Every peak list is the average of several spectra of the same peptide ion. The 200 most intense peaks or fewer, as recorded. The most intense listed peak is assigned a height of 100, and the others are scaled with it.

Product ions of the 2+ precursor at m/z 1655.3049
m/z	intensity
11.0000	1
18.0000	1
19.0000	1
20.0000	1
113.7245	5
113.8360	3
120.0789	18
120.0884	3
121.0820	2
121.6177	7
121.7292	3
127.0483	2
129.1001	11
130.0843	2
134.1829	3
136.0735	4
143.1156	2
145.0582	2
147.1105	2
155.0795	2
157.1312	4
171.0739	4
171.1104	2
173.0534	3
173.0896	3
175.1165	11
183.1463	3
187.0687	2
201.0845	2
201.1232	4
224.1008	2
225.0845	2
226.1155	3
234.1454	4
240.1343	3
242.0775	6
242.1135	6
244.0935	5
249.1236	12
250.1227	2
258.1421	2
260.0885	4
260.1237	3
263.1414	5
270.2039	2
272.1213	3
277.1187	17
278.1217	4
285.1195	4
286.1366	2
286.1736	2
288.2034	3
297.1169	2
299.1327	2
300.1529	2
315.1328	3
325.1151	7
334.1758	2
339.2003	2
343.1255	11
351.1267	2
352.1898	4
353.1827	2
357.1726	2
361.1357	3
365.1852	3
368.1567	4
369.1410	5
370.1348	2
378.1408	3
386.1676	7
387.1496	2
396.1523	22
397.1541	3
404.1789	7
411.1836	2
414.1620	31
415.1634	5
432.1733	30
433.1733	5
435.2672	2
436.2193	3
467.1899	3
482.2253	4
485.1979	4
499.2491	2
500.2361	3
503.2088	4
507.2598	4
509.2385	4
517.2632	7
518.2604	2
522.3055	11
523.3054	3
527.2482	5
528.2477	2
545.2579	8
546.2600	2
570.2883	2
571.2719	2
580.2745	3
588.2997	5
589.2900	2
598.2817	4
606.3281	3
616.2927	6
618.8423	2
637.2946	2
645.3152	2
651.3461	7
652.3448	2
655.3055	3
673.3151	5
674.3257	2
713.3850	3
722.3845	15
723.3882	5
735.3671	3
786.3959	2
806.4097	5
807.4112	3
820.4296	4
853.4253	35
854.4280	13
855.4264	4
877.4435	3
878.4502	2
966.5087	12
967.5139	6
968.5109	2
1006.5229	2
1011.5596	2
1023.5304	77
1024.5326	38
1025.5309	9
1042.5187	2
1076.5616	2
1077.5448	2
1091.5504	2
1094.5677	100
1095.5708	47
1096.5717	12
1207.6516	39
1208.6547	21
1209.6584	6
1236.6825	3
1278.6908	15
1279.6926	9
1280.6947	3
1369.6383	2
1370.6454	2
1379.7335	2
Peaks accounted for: 120.0789: immonium F, 121.0820: immonium F isotope, 127.0483: internal GS-H2O, 143.1156: internal GI-CO, 145.0582: internal GS, 155.0795: internal TA-H2O, 171.1104: internal GI, 173.0896: internal TA, 175.1165: y1, 201.0845: internal AE, 242.1135: internal STA-H2O, 260.1237: internal STA, 286.1736: internal TAI, 288.2034: y2, 353.1827: b3-H2O, 435.2672: y3, 522.3055: y4, 523.3054: y4 isotope, 651.3461: y5, 652.3448: y5 isotope, 722.3845: y6, 723.3882: y6 isotope, 853.4253: y7, 854.4280: y7 isotope, 855.4264: y7 2nd isotope, 966.5087: y8, 967.5139: y8 isotope, 968.5109: y8 2nd isotope, 1023.5304: y9, 1024.5326: y9 isotope, 1025.5309: y9 2nd isotope, 1076.5616: y10-H2O, 1077.5448: y10-NH3, 1094.5677: y10, 1095.5708: y10 isotope, 1096.5717: y10 2nd isotope, 1207.6516: y11, 1208.6547: y11 isotope, 1209.6584: y11 2nd isotope, 1278.6908: y12, 1279.6926: y12 isotope, 1280.6947: y12 2nd isotope, 1379.7335: y13
Possible identities:
* QLEVC[Carbamidomethyl]EDIC[Carbamidomethyl]QQIRNGSTAIAGIMAESFLR 0.90
Modifications: carbamidomethylation on C5 and carbamidomethylation on C9
Chemical formula: C138H229N41O47S3
Calculated mass: 3308.5952 Da
Matched intensity: 55%
Protein match: Phospho-2-dehydro-3-deoxyheptonate aldolase, Trp-sensitive (aroH, P00887)
Protein positions: 277-305
Taxon: Escherichia coli

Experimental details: Species of origin: Escherichia coli. Fragmentation | HCD.